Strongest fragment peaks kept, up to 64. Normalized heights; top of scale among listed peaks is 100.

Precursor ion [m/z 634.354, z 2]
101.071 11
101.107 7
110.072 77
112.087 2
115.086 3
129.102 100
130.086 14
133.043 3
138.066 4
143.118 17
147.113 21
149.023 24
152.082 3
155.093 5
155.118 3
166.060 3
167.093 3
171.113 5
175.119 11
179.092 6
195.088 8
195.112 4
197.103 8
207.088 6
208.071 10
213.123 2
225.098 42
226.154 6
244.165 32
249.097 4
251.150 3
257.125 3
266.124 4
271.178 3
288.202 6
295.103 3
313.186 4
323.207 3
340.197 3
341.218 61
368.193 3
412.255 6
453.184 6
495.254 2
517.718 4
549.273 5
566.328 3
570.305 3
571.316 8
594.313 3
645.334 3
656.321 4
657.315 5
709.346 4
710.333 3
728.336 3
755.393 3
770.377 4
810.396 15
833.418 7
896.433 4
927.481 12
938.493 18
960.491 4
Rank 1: KAANKVDEAPPK
ID confidence: 99%
Mods: none | Formula: C55H94N16O18 | Calculated mass: 1266.6932 Da | Share of listed intensity explained: 42% | Bonds covered: 8 of 11 | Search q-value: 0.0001 | Observed mass: 1266.693 Da | Residues the ladder does not order: N4-K5, D7-E8
Peak identities:
101.071 11 ?
101.107 7 a1
110.072 77 ?
112.087 2 ?
115.086 3 ?
129.102 100 y1-H2O
130.086 14 y1-NH3
133.043 3 ?
138.066 4 ?
143.118 17 ?
147.113 21 y1
149.023 24 ?
152.082 3 ?
155.093 5 ?
155.118 3 ?
166.060 3 ?
167.093 3 ?
171.113 5 ?
175.119 11 ?
179.092 6 ?
195.088 8 ?
195.112 4 ?
197.103 8 ?
207.088 6 ?
208.071 10 ?
213.123 2 ?
225.098 42 ?
226.154 6 y2-H2O
244.165 32 y2
249.097 4 ?
251.150 3 ?
257.125 3 internal AAN
266.124 4 ?
271.178 3 b3
288.202 6 ?
295.103 3 ?
313.186 4 ?
323.207 3 y3-H2O
340.197 3 ?
341.218 61 y3
368.193 3 b4-NH3
412.255 6 y4
453.184 6 ?
495.254 2 ?
517.718 4 ?
549.273 5 ?
566.328 3 ?
570.305 3 y11++
571.316 8 ?
594.313 3 ?
645.334 3 ?
656.321 4 y6
657.315 5 ?
709.346 4 ?
710.333 3 ?
728.336 3 ?
755.393 3 y7
770.377 4 ?
810.396 15 ?
833.418 7 ?
896.433 4 ?
927.481 12 b9
938.493 18 ?
960.491 4 ?

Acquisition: Species: Schistosoma mansoni. Recorded for this sample: material: male head; time: adult, 45 days after mouse infection; sex: male. Digestion protease: trypsin.